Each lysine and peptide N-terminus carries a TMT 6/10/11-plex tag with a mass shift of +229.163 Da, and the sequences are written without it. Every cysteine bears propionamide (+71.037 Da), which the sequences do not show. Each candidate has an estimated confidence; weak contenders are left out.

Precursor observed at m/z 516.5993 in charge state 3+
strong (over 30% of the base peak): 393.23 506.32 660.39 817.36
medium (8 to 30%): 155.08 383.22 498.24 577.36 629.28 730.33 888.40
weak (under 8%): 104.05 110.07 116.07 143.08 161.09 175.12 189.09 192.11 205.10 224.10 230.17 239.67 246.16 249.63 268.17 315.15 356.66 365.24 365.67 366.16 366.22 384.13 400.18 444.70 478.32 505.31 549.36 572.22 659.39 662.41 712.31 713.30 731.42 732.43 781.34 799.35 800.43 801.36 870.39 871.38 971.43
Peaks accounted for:
- immonium M, 104.05
- immonium H, 110.07
- int AT(-h2o), 155.08
- int ST-28, 161.09
- y1, 175.12
- int ST, 189.09
- y3^2+, 192.11
- intact tag, 230.17
- y2, 246.16
- y4^2+, 249.63
- int LAT(-h2o), 268.17
- y5^2+, 315.15
- y6-18^2+, 356.66
- a1, 365.24
- y6^2+, 365.67
- y3, 383.22
- int MDH, 384.13
- b1, 393.23
- y7-18^2+, 400.18
- a2, 478.32
- y4, 498.24
- b2, 506.32
- a3, 549.36
- b3, 577.36
- y5, 629.28
- b4, 660.39
- y6-18, 712.31
- y6-17, 713.30
- y6, 730.33
- y7-18, 799.35
- y7, 817.36
- y8-18, 870.39
- y8-17, 871.38
- y8, 888.40
- y9, 971.43
Possible sequences:
1. YLAT(-h2o)ASTMDHAR - good, 90%
Formula: C64[13C]4H107N18[15N]O20S; Calculated mass: 1546.7765 Da; Neutral mass: 1546.776 Da; Order not shown by the fragments: none

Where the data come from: Sample from Mus musculus. Experimental condition: material: brain myelin; mixed conditions: wild type and FA2H knockout at 6, 13 and 17 months. Protease: trypsin. Data acquired on LTQ Orbitrap Velos. Peaks come from MaxQuant's processed lists, in which most multiply charged fragments are given as 1+.